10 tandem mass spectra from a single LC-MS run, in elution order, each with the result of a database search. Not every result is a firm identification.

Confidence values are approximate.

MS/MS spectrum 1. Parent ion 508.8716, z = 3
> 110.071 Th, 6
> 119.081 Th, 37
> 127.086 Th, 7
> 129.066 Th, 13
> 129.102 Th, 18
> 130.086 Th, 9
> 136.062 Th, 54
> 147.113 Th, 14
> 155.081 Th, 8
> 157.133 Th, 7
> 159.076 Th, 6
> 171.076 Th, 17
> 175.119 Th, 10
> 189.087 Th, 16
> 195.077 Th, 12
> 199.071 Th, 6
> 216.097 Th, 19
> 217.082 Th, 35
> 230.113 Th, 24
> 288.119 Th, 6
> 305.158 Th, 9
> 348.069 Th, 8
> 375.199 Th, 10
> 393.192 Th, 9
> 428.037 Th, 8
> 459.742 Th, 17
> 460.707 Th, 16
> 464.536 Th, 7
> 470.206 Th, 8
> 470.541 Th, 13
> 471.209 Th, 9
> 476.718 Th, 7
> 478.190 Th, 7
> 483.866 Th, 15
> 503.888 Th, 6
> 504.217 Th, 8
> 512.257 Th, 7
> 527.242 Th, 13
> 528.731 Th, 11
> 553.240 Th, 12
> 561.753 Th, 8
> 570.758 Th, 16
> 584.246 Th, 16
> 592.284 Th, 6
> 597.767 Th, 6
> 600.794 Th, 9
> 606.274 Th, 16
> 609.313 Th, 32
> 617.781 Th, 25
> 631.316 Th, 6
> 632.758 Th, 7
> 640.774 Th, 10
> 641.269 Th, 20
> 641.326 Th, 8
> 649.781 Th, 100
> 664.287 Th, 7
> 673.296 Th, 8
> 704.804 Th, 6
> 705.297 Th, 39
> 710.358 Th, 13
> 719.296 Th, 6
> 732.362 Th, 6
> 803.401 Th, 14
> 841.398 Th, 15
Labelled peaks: 147.113 y1 +K, 375.199 y4 +GGN, 512.257 y5 +H, 609.313 y6 +P, 305.158 y6²⁺, 710.358 y7 +T, 841.398 y8 +M, 216.097 b2 +TN, 129.102 y1-H2O, 130.086 y1-NH3, 592.284 y6-NH3, 476.718 y9-H2O²⁺, 527.242 y10-H3PO4²⁺, 570.758 y11-H3PO4²⁺, 606.274 y12-H3PO4²⁺, 199.071 b2-NH3, 640.774 b13-H3PO4²⁺, 110.071 H immonium
Leading candidate: TNAST(+79.97)EMTPHGGNK, probability 75%; alternatively TNAS(+79.97)TEMTPHGGNK, probability 15%
Same sequence; the site is what is uncertain.

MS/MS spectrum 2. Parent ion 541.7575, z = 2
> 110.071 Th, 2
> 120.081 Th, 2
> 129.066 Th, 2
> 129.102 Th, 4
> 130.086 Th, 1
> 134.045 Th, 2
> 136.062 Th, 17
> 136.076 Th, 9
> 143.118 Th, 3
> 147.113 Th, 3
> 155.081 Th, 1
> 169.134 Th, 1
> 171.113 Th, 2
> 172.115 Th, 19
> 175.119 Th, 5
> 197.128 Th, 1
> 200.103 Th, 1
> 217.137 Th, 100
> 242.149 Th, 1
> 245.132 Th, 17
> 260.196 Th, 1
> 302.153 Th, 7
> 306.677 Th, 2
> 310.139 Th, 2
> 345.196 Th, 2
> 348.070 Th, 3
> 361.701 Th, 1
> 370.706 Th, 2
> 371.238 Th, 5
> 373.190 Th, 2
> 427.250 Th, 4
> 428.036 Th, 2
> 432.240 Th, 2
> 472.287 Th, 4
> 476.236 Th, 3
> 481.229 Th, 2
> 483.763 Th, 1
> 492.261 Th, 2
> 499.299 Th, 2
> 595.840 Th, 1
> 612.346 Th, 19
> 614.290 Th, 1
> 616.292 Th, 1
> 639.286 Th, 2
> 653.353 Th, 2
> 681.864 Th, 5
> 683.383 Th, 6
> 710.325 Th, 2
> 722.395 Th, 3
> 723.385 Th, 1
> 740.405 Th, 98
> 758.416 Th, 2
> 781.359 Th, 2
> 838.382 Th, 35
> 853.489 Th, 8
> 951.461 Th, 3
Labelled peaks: 175.119 y1 +R, 371.238 y3 +PV, 472.287 y4 +T, 639.286 y5 +S(+79.97), 710.325 y6 +A, 781.359 y7 +A, 838.382 y8 +G, 951.461 y9 +I, 476.236 y9²⁺, 245.132 b2 +MI, 302.153 b3 +G, 373.190 b4 +A, 612.346 y6-H3PO4, 306.677 y6-H3PO4²⁺, 683.383 y7-H3PO4, 740.405 y8-H3PO4, 370.706 y8-H3PO4²⁺, 853.489 y9-H3PO4, 427.250 y9-H3PO4²⁺, 614.290 b7-H3PO4, 217.137 a2, 345.196 a4, 129.066 internal-GA, 143.118 internal-IG-CO, 169.134 internal-PV-CO, 171.113 internal-IG, 197.128 internal-PV, 200.103 internal-GAA, 242.149 internal-IGA
Leading candidate: MIGAAS(+79.97)TPVR, probability 95%
Formula: C42H76N13O16PS

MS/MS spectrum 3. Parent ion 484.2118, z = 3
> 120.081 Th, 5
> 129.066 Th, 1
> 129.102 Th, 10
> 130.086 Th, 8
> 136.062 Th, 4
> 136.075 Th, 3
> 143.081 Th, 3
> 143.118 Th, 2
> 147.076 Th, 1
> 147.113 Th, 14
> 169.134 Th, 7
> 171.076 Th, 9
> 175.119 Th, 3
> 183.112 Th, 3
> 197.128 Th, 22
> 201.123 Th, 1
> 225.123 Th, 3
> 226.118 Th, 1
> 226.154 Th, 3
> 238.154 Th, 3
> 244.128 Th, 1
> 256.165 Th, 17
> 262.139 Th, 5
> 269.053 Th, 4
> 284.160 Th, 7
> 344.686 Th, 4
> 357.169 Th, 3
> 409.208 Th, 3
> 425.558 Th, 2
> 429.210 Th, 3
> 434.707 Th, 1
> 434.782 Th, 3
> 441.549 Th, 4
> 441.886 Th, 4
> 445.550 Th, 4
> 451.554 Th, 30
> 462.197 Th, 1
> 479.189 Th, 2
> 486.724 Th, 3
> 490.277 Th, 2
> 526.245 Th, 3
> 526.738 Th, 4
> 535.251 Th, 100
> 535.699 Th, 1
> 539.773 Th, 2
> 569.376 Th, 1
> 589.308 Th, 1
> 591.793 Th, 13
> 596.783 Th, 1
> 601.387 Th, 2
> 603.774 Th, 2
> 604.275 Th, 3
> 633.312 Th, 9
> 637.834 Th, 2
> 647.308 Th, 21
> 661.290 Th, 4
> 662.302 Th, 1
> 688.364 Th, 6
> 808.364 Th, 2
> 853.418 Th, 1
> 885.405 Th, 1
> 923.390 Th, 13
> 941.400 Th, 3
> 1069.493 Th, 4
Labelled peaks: 147.113 y1 +K, 262.139 y2 +D, 409.208 y3 +F, 429.210 y6²⁺ +RYE, 486.724 y7²⁺ +D, 1069.493 y8 +P, 535.251 y8²⁺, 357.169 y8³⁺, 591.793 y9²⁺ +I, 269.053 b2 +ST(+79.97), 479.189 b4 +IP, 129.102 y1-H2O, 130.086 y1-NH3, 244.128 y2-H2O, 526.245 y8-H2O²⁺, 526.738 y8-NH3²⁺, 633.312 y10-H3PO4²⁺, 171.076 b2-H3PO4, 284.160 b3-H3PO4, 603.774 b10-H3PO4²⁺, 451.554 parent-H3PO4³⁺, 661.290 internal-PDRYE, 808.364 internal-PDRYEF, 120.081 F immonium, 136.075 Y immonium, 604.275 b10-H3PO4²⁺ isotope
Leading candidate: ST(+79.97)IPDRYEFDK, probability 85%; alternatively S(+79.97)TIPDRYEFDK, probability 15%
Same sequence; the site is what is uncertain.
Formula: C61H92N15O24P

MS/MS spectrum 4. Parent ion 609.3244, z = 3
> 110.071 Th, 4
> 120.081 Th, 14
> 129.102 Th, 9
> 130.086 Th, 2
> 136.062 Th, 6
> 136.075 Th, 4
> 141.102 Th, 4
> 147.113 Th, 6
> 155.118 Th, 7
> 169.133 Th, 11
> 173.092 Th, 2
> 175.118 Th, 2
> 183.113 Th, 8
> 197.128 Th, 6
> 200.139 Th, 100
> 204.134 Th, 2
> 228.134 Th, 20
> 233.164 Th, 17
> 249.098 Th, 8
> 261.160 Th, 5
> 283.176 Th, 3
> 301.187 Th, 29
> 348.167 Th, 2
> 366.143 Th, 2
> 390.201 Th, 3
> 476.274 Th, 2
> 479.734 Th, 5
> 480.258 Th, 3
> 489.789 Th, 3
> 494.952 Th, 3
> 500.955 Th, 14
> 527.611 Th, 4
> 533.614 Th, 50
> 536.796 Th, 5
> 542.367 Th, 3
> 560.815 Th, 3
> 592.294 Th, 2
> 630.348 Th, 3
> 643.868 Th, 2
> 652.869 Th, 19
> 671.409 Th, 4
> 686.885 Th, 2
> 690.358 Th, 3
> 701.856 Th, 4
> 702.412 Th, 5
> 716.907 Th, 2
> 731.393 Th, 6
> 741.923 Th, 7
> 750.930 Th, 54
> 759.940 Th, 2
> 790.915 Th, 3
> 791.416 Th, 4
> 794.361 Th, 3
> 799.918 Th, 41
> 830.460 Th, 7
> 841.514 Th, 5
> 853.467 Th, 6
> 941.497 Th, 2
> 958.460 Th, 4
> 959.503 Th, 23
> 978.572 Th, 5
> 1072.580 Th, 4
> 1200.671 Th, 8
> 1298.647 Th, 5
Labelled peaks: 147.113 y1 +K, 204.134 y2 +G, 301.187 y3 +P, 542.367 y5 +LK, 671.409 y6 +E, 841.514 y8 +GI, 978.572 y9 +H, 489.789 y9²⁺, 701.856 y13²⁺, 799.918 y15²⁺ +PV, 533.614 y15³⁺, 228.134 b2 +NI, 129.102 y1-H2O, 130.086 y1-NH3, 283.176 y3-H2O, 652.869 y13-H3PO4²⁺, 750.930 y15-H3PO4²⁺, 790.915 y15-H2O²⁺, 200.139 a2, 169.133 internal-PV-CO, 197.128 internal-PV, 110.071 H immonium, 791.416 y15-H2O²⁺ isotope
Leading candidate: NIPVGS(+79.97)TVHGIELKPGK, probability 55%; alternatively NIPVGST(+79.97)VHGIELKPGK, probability 45%
Same sequence; the site is what is uncertain.

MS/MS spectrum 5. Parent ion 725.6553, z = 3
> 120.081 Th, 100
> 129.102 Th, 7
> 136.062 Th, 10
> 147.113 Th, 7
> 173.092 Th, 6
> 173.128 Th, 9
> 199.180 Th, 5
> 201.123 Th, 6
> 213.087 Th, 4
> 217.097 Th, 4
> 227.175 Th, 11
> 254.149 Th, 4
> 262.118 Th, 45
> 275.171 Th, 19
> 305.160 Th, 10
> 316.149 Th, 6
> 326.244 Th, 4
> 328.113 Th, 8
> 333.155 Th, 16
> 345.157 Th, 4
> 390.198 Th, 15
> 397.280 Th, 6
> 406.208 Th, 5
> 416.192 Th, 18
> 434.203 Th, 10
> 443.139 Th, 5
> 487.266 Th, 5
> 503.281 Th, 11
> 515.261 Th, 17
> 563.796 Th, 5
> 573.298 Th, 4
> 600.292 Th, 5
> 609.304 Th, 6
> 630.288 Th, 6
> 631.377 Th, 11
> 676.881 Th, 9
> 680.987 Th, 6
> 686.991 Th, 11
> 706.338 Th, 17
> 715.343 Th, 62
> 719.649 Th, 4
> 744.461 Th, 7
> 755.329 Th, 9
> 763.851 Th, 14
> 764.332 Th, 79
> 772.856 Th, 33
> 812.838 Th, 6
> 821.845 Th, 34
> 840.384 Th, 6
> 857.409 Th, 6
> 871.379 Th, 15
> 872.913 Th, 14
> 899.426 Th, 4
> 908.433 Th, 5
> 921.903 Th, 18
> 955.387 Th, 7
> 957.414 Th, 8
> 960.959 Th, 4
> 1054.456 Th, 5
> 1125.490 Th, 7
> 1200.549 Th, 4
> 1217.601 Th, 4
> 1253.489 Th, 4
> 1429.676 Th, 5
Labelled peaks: 147.113 y1 +K, 275.171 y3 +GA, 390.198 y4 +D, 503.281 y5 +L, 631.377 y6 +K, 744.461 y7 +I, 1200.549 y11, 764.332 y14²⁺ +PDD, 821.845 y15²⁺ +D, 871.379 y16²⁺ +V, 921.903 y17²⁺ +T, 957.414 y18²⁺ +A, 262.118 b3 +GGF, 333.155 b4 +A, 434.203 b5 +T, 129.102 y1-H2O, 201.123 y2-NH3, 1217.601 y12-H3PO4, 609.304 y12-H3PO4²⁺, 1429.676 y14-H3PO4, 715.343 y14-H3PO4²⁺, 755.329 y14-H2O²⁺, 772.856 y15-H3PO4²⁺, 812.838 y15-H2O²⁺, 872.913 y17-H3PO4²⁺, 908.433 y18-H3PO4²⁺, 416.192 b5-H2O, 515.261 b6-H2O, 630.288 b7-H2O, 305.160 a4, 406.208 a5, 719.649 parent-H2O³⁺, 173.092 internal-AT, 213.087 internal-DP, 316.149 internal-TVD, 328.113 internal-DPD, 443.139 internal-DPDD, 120.081 F immonium
Leading candidate: GGFATVDPDDSS(+79.97)SDIKLDGAK, probability 35%; alternatively GGFATVDPDDSSS(+79.97)DIKLDGAK, probability 35%; alternatively GGFATVDPDDS(+79.97)SSDIKLDGAK, probability 30%
Same sequence; the site is what is uncertain.

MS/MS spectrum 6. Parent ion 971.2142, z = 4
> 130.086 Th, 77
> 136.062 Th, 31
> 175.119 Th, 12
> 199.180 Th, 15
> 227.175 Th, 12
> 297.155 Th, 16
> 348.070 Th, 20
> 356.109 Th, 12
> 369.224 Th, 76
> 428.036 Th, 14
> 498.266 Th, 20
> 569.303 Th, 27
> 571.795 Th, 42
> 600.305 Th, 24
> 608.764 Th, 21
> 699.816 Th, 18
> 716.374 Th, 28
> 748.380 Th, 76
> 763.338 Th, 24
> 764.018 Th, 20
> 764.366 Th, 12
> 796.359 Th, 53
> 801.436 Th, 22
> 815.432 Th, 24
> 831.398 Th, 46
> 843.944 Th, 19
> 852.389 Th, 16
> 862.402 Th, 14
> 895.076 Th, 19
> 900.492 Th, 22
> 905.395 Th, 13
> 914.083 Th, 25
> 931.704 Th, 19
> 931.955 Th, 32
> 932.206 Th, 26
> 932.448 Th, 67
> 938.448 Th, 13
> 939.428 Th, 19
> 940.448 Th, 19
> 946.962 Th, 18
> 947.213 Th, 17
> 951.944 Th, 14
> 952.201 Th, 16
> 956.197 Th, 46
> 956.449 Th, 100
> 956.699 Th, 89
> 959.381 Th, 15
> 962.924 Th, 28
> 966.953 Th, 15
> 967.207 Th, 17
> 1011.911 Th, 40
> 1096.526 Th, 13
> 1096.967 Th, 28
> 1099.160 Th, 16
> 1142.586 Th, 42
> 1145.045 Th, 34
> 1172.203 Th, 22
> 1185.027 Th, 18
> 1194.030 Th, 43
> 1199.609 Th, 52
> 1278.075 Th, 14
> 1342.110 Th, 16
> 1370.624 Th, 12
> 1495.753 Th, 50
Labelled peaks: 175.119 y1 +R, 369.224 y3 +PP, 498.266 y4 +E, 569.303 y5 +A, 716.374 y6 +F, 831.398 y7 +D, 932.448 y8 +T, 1142.586 y10 +PL, 571.795 y10²⁺, 1199.609 y11 +G, 600.305 y11²⁺, 1495.753 y14 +PAQ, 748.380 y14²⁺, 959.381 b7, 608.764 b9²⁺ +EK, 763.338 b18³⁺, 1194.030 b19²⁺ +V, 796.359 b19³⁺, 1278.075 b21²⁺ +PA, 852.389 b21³⁺, 1342.110 b22²⁺ +Q, 895.076 b22³⁺, 1370.624 b23²⁺ +G, 914.083 b23³⁺, 699.816 b11-H3PO4²⁺, 1145.045 b19-H3PO4²⁺, 1185.027 b19-H2O²⁺, 966.953 parent-NH3⁴⁺, 199.180 internal-LL-CO, 227.175 internal-LL, 297.155 internal-PAQ, 967.207 parent-NH3⁴⁺ isotope
Leading candidate: EREYHEDEKT(+79.97)VLLDHQGQVPAQGPLTDFAEPPR, probability 90%
Formula: C166H254N47O59P

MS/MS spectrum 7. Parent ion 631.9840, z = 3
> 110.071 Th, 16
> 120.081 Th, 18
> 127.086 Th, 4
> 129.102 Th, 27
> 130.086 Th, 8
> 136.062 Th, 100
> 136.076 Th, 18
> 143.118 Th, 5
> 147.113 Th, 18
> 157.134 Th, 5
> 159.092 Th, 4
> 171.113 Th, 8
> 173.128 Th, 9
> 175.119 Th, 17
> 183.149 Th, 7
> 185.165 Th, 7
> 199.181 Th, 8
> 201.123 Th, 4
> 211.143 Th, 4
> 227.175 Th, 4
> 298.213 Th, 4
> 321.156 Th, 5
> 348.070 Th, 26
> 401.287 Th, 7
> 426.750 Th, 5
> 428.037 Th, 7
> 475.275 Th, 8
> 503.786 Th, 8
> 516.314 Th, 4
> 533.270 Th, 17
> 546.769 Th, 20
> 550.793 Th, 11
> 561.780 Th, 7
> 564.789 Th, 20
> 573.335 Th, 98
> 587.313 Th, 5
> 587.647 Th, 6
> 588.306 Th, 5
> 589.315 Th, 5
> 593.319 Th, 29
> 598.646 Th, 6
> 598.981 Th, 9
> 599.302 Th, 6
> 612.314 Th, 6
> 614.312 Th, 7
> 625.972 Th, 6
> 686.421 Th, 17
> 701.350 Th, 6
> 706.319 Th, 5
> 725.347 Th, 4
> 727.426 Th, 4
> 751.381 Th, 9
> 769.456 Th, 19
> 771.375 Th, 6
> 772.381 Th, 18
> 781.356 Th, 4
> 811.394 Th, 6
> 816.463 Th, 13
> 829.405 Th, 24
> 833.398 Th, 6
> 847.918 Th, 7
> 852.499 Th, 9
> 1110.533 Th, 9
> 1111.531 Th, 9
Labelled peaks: 175.119 y1 +R, 401.287 y3 +LI, 516.314 y4 +D, 573.335 y5 +G, 686.421 y6 +I, 533.270 y9²⁺ +PTT(+79.97), 561.780 y10²⁺ +G, 614.312 b5, 701.350 b6 +S, 772.381 b7 +A, 829.405 b8 +G, 769.456 y7-H3PO4, 120.081 b2-H2O²⁺, 811.394 b8-H2O, 1110.533 b11-H3PO4, 612.314 b12-H3PO4²⁺, 625.972 parent-H2O³⁺, 1111.531 b11-H3PO4 isotope
Leading candidate: KQEVESAGPTT(+79.97)IGDLIR, probability 85%; alternatively KQEVESAGPT(+79.97)TIGDLIR, probability 10%
Same sequence; the site is what is uncertain.
Formula: C77H133N22O31P

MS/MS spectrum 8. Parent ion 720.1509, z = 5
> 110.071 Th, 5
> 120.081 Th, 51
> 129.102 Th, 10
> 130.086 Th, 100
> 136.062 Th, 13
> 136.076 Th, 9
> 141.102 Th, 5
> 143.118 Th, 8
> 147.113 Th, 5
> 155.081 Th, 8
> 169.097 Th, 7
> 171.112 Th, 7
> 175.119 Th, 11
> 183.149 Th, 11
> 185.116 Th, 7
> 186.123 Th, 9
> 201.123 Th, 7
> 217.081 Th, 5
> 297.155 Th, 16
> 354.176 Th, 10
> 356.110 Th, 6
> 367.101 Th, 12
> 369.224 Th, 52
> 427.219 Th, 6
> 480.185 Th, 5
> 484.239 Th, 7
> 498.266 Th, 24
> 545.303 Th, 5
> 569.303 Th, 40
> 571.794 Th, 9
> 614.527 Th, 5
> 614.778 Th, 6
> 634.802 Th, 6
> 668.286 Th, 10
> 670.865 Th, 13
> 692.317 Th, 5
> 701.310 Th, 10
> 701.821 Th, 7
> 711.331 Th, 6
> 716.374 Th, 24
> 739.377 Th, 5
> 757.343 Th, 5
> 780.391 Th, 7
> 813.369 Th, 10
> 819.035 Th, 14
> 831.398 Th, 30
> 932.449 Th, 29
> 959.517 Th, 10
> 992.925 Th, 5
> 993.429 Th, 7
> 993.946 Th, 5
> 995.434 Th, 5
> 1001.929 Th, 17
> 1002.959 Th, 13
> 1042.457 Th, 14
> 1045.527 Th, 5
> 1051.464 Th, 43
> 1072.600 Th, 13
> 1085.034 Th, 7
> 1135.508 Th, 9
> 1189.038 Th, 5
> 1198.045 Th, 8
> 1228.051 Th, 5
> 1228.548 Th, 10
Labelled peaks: 175.119 y1 +R, 369.224 y3 +PP, 185.116 y3²⁺, 498.266 y4 +E, 569.303 y5 +A, 716.374 y6 +F, 831.398 y7 +D, 932.449 y8 +T, 1045.527 y9 +L, 571.794 y10²⁺ +P, 1001.929 b16²⁺, 668.286 b16³⁺, 1051.464 b17²⁺ +V, 701.310 b17³⁺, 1135.508 b19²⁺ +PA, 757.343 b19³⁺, 1228.051 b21²⁺ +QG, 819.035 b21³⁺, 739.377 y14-H2O²⁺, 992.925 b16-H2O²⁺, 1042.457 b17-H2O²⁺, 141.102 internal-PA-CO, 155.081 internal-GP, 169.097 internal-PA, 201.123 internal-TV, 217.081 internal-TD, 297.155 internal-PAQ, 354.176 internal-PAQG, 427.219 internal-PLTD, 110.071 H immonium, 120.081 F immonium, 136.076 Y immonium, 993.429 b16-H2O²⁺ isotope, 1228.548 b21²⁺ isotope
Leading candidate: EY(+79.97)HEDEKTVLLDHQGQVPAQGPLTDFAEPPR, probability 75%; alternatively EYHEDEKT(+79.97)VLLDHQGQVPAQGPLTDFAEPPR, probability 15%
Same sequence; the site is what is uncertain.

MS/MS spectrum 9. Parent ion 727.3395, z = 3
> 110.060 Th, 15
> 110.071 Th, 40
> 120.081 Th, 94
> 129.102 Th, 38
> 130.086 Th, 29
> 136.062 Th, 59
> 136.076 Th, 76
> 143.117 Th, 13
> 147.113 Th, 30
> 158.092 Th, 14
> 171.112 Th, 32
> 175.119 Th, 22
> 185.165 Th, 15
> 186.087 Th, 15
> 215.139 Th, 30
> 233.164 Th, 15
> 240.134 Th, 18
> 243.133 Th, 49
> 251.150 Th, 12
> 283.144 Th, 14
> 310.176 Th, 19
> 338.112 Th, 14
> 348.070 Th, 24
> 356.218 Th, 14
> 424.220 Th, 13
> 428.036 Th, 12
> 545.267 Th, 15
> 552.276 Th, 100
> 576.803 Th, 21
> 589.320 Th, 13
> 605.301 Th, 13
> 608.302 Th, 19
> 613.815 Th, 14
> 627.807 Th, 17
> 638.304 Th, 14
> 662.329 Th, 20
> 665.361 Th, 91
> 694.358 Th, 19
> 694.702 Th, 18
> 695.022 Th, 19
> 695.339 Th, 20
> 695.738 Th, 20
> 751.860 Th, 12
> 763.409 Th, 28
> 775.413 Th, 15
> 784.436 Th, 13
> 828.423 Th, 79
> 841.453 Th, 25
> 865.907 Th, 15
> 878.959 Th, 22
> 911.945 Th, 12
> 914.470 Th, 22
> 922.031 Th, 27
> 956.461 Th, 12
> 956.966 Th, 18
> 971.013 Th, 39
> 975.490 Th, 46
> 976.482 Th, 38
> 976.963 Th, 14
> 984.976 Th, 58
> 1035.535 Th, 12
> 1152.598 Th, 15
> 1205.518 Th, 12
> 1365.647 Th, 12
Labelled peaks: 147.113 y1 +K, 310.176 y2 +Y, 424.220 y3 +N, 552.276 y5 +GA, 665.361 y6 +L, 828.423 y7 +Y, 975.490 y8 +F, 171.112 b2 +LG, 1205.518 b11, 129.102 y1-H2O, 130.086 y1-NH3, 956.461 y17-H3PO4²⁺, 984.976 y18-H3PO4²⁺, 240.134 b3-H2O, 627.807 b12-H3PO4²⁺, 143.117 a2, 158.092 internal-AN-CO, 186.087 internal-AN, 251.150 internal-LH, 110.071 H immonium, 120.081 F immonium, 136.076 Y immonium, 956.966 y17-H3PO4²⁺ isotope
Leading candidate: LGSLDLHSS(+79.97)SQFYLGANYK, probability 30%; alternatively LGS(+79.97)LDLHSSSQFYLGANYK, probability 30%; alternatively LGSLDLHS(+79.97)SSQFYLGANYK, probability 25%; alternatively LGSLDLHSSS(+79.97)QFYLGANYK, probability 10%
Same sequence; the site is what is uncertain.

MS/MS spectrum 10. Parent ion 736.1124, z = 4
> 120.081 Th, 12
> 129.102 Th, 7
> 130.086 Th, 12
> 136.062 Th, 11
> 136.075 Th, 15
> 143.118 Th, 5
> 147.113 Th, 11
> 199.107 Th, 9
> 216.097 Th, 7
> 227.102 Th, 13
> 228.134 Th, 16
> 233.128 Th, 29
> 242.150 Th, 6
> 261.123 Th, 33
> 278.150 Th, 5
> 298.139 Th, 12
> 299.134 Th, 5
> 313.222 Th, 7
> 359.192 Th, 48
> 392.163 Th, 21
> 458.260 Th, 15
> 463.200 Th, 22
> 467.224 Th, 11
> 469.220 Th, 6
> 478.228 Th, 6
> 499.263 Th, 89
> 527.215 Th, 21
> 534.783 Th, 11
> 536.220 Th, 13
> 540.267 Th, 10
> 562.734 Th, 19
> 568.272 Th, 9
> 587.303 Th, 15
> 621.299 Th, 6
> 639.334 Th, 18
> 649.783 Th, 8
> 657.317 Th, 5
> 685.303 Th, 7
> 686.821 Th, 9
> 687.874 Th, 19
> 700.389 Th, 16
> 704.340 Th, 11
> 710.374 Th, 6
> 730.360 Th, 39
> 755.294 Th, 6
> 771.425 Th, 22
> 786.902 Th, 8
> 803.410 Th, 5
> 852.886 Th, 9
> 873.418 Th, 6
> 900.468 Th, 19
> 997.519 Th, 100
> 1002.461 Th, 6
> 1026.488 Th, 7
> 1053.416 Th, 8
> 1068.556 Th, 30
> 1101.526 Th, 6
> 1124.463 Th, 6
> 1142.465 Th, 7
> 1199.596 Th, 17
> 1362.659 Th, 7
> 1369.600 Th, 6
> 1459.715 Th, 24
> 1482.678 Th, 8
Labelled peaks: 147.113 y1 +K, 359.192 y3 +PD, 458.260 y4 +V, 587.303 y5 +E, 700.389 y6 +I, 771.425 y7 +A, 900.468 y8 +E, 997.519 y9 +P, 499.263 y9²⁺, 1068.556 y10 +A, 534.783 y10²⁺, 1199.596 y11 +M, 1362.659 y12 +Y, 1459.715 y13 +P, 730.360 y13²⁺, 786.902 y14²⁺ +L, 755.294 b8, 1142.465 b12, 1369.600 b15 +VGA, 1482.678 b16 +L, 129.102 y1-H2O, 130.086 y1-NH3, 657.317 b8-H3PO4, 1053.416 b11-H2O, 1124.463 b12-H2O, 199.107 internal-PE-CO, 216.097 internal-SQ, 227.102 internal-PE, 228.134 internal-AVG, 233.128 internal-PY-CO, 242.150 internal-GAL, 261.123 internal-PY, 298.139 internal-APE, 392.163 internal-PYM, 463.200 internal-PYMA, 540.267 internal-PEAIE, 639.334 internal-PEAIEV, 136.075 Y immonium
Leading candidate: GGSS(+79.97)TLTASQTAVGALPYMAPEAIEVPDK, probability 30%; alternatively GGS(+79.97)STLTASQTAVGALPYMAPEAIEVPDK, probability 25%; alternatively GGSST(+79.97)LTASQTAVGALPYMAPEAIEVPDK, probability 25%; alternatively GGSSTLT(+79.97)ASQTAVGALPYMAPEAIEVPDK, probability 10%
Same sequence; the site is what is uncertain.

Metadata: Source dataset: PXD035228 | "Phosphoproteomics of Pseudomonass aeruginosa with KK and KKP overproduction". Sampled organism(s): Pseudomonas aeruginosa PAO1. Experimental condition: strain: PAO1; genotype: overexpression of pfkA-pfkB-pfpC (KKP) from pHERD20T; treatment: L-arabinose induction; medium: LB with ampicillin. The proteins were cleaved with trypsin. These are HCD spectra acquired on Q Exactive HF.